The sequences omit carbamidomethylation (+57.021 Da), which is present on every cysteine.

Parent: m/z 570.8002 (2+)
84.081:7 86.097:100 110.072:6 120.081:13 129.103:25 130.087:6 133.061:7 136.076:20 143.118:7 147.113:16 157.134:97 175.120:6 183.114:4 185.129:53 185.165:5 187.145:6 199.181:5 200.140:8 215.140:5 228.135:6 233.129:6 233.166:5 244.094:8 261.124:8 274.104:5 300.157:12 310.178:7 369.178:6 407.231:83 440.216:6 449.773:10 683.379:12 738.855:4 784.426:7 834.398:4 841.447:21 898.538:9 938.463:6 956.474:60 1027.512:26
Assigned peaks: 147.113 y1 +K, 310.178 y2 +Y, 407.231 y3 +P, 683.379 y5 +IY, 784.426 y6 +T, 841.447 y7 +G, 956.474 y8 +D, 1027.512 y9 +A, 185.129 b2 +LA, 300.157 b3 +D, 129.103 y1-H2O, 130.087 y1-NH3, 938.463 y8-H2O, 440.216 b5-H2O, 157.134 a2, 187.145 TI-CO internal, 215.140 TI internal, 233.129 YP-CO internal, 244.094 ADG internal, 261.124 YP internal, 274.104 DGT internal, 84.081 Imm-K-NH3, 86.097 Imm-L/I, 136.076 Imm-Y
Possible peptides:
  LADGTIYPYK [99%]
Modified residues: none; Molecular formula: C54H81N11O16; Calculated mass: 1139.5863 Da; Mass error: -0.4 ppm; Matched intensity: 85%; Observed mass: 1139.586 Da

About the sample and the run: Sample details: organism: mouse cecal microbiota; treatment: 100% U-13C glucose labelling; medium: deoxygenated M9 medium with 0.3 g/L sodium thioglycolate; setting: anaerobic incubation. Digest: trypsin. Instrument: Orbitrap Fusion Lumos (fragmentation by HCD).